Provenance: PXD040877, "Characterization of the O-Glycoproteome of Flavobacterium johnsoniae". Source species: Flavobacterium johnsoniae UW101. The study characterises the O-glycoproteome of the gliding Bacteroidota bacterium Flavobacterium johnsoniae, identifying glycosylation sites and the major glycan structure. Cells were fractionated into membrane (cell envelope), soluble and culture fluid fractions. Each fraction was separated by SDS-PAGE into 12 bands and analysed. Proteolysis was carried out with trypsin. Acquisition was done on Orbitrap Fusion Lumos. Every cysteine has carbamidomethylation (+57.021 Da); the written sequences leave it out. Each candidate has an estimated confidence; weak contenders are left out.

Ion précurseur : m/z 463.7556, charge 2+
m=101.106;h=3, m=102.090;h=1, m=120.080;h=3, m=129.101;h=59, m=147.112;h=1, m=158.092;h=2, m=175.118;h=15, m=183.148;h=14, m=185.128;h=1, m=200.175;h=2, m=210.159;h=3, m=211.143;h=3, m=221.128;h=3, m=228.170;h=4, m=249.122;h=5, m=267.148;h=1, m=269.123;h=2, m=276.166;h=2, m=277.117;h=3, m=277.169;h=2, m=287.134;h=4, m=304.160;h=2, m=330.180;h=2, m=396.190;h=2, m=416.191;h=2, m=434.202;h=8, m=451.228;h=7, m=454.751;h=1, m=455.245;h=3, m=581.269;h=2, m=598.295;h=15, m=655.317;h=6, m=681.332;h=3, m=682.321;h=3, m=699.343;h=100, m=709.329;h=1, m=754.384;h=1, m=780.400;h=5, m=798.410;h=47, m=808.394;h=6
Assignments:
- y(1) +R, 175.12
- y(2) +E, 304.16
- y(3) +F, 451.23
- y(4) +F, 598.30
- y(5) +T, 699.34
- y(6) +V, 798.41
- b(2) +KV, 228.17
- y(1)-NH3, 158.09
- y(2)-NH3, 287.13
- y(3)-NH3, 434.20
- y(4)-NH3, 581.27
- y(5)-H2O, 681.33
- y(5)-NH3, 682.32
- y(6)-H2O, 780.40
- b(2)-H2O, 210.16
- b(2)-NH3, 211.14
- a(1), 101.11
- a(2), 200.18
- p-H2O(2+), 454.75
- p-NH3(2+), 455.25
- int. TF-CO, 221.13
- int. TF, 249.12
- int. FE, 277.12
- int. TFF, 396.19
- immonium F, 120.08
Peptide call: KVTFFER
Assignment confidence: secure
Runners-up: none close
Mods: none | Molecular formula: C44H67N11O11 | Calculated mass: 925.5022 Da | Precursor mass error: -5.9 ppm | Explained intensity: 71% | Cleavages seen: 6 of 6 | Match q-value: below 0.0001 | Precursor neutral mass: 925.497 Da